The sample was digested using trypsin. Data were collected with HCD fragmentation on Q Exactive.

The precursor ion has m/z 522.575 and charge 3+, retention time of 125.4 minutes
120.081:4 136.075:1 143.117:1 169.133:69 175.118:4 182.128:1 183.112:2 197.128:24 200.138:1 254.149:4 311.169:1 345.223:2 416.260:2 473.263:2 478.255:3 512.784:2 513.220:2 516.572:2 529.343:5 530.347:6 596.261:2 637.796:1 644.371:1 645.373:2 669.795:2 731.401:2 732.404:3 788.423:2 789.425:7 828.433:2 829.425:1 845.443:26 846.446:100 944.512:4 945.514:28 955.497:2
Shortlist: {"QVFGN(deam)AHVM(ox)NFER": 0.20, "QVFGNAHVM(ox)N(deam)FER": 0.15, "anything else": 0.65}
Measured neutral mass: 1564.703 Da
Annotation under the best match: 175.118 is y1; 596.261 is y10²⁺; 669.795 is y11²⁺; 637.796 is y11-CH4SO²⁺; 200.138 is a2; 516.572 is precursor-H2O³⁺; 120.081 is imm(F)